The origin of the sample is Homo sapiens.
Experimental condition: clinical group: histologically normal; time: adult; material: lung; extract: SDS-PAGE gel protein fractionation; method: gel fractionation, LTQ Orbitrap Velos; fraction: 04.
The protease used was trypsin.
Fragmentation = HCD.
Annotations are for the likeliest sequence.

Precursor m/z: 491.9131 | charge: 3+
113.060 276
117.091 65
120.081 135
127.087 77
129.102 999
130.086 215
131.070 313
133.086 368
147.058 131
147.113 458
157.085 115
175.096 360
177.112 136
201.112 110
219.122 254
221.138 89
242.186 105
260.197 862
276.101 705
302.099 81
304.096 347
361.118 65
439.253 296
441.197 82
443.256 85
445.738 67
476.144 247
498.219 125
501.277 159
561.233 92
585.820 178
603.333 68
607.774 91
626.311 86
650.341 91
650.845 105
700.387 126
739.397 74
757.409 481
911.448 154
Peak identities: 147.11 [y1+ +K] | 260.20 [y2+ +I] | 603.33 [y5+ +EVD] | 700.39 [y6+ +P] | 757.41 [y7+ +G] | 443.26 [y8++ +K] | 585.82 [y11++ +GDL] | 650.34 [y12++ +E] | 304.10 [b2+ +[+43.0058]-ME] | 361.12 [b3+ +G] | 476.14 [b4+ +D] | 607.77 [b11++] | 129.10 [y1-H2O+] | 130.09 [y1-NH3+] | 242.19 [y2-H2O+] | 739.40 [y7-H2O+] | 147.06 [a1+] | 276.10 [a2+] | 302.10 [EGD internal] | 441.20 [PEVD internal] | 650.85 [y12++ isotope]
Matches: {"[+43.0058]-MEGDLKGPEVDIK": 0.99}
PTMs: carbamylation on the N-terminus
Backbone bonds with an ion: 10 of 12
Observed mass: 1472.717 Da
Order taken from the database: E9-D11